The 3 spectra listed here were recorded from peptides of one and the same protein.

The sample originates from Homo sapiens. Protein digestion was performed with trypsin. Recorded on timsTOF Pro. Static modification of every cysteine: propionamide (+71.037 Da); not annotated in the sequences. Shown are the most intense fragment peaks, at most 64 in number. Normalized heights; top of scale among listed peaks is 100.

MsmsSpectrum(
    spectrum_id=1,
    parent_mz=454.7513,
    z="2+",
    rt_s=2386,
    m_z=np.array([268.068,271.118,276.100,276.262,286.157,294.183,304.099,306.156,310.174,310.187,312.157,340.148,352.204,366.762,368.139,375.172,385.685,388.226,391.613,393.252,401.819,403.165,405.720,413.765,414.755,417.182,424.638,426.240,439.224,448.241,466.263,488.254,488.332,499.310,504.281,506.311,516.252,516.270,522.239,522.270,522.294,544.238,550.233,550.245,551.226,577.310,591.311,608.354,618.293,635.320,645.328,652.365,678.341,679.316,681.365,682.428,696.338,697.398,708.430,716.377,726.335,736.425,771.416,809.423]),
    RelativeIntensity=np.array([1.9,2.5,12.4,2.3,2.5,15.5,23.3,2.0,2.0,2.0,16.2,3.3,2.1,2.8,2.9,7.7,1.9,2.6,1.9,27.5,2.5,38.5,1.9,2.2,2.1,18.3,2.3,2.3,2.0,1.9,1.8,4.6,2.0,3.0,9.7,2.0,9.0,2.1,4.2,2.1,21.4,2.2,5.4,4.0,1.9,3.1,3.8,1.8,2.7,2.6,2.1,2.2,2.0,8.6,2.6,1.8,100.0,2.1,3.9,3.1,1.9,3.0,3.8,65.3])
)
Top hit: VLCEVFK
Confidence: 99%
Also possible: none in contention
What each peak is: 276.100 is int(CE-CO); 294.183 is y2; 304.099 is int(CE); 393.252 is y3; 403.165 is int(CEV); 417.182 is int(LCE); 488.254 is a4; 504.281 is y4-H2O; 516.252 is b4; 522.294 is y4; 550.233 is int(CEVF); 678.341 is y5-H2O; 679.316 is y5-NH3; 696.338 is y5; 809.423 is y6

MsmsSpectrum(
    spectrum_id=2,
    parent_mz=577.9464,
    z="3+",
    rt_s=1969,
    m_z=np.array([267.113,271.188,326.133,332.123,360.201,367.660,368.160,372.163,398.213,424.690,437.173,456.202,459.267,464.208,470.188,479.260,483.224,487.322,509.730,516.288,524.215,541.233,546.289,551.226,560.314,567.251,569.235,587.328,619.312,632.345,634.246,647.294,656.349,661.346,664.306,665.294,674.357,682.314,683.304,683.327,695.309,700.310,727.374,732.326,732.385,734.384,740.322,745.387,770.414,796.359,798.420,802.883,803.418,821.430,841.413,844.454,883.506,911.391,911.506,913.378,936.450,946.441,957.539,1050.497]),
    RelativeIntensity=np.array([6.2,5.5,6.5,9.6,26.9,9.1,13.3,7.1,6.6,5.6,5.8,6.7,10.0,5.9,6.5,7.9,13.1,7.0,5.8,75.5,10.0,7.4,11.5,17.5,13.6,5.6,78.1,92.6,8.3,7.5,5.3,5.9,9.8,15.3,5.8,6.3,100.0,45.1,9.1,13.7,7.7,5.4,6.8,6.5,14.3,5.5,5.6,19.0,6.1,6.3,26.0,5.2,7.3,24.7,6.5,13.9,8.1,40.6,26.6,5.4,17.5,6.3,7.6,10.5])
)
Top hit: HETSNINDFSAGVANR
Confidence: 99%
Also possible: none in contention
What each peak is: 267.113 is b2; 360.201 is y3; 368.160 is b3; 437.173 is b4-H2O; 456.202 is b8^2; 459.267 is y4; 516.288 is y5; 551.226 is b5-H2O; 569.235 is b5; 587.328 is y6; 656.349 is y7-H2O; 664.306 is b6-H2O; 665.294 is b6-NH3; 674.357 is y7; 682.314 is b6; 796.359 is b7; 803.418 is y8-H2O; 821.430 is y8; 911.391 is b8; 936.450 is y9; 1050.497 is y10

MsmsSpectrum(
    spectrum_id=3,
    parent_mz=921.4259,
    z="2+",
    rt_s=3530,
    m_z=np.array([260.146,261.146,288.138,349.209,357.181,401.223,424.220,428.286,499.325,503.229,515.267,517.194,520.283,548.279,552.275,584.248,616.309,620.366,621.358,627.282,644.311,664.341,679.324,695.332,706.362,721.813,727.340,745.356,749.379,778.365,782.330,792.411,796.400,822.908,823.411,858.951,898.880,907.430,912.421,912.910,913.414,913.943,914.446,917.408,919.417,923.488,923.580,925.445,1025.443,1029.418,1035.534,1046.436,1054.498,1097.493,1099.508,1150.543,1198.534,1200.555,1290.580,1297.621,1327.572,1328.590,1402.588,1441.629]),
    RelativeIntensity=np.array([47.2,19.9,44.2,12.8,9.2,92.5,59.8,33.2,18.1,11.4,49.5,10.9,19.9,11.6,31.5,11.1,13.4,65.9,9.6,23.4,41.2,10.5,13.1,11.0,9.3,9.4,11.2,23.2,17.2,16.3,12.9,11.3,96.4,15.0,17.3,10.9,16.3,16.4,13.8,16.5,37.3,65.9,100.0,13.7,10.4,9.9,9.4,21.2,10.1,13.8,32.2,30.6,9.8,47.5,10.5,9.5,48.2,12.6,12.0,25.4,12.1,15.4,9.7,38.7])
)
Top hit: CLLNETGDEPFQYKN
Confidence: 99%
Also possible: none in contention
What each peak is: 260.146 is a2; 288.138 is b2; 357.181 is int(LNE); 401.223 is b3; 424.220 is y3; 515.267 is b4; 552.275 is y4; 627.282 is b5-NH3; 644.311 is b5; 727.340 is b6-H2O; 745.356 is b6; 796.400 is y6; 907.430 is y7-H2O; 912.421 is parent-H2O^2; 912.910 is parent-NH3^2; 917.408 is b8; 925.445 is y7; 1029.418 is b9-NH3; 1046.436 is b9; 1097.493 is y9; 1198.534 is y10; 1290.580 is b11; 1327.572 is y11; 1441.629 is y12

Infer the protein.
Glutamine synthetase (GLUL, P15104).

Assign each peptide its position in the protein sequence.
VLCEVFK (97-103), HETSNINDFSAGVANR (304-319), CLLNETGDEPFQYKN (359-373).

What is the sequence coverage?
The peptides cover 38 of the 373 residues, i.e. 10%.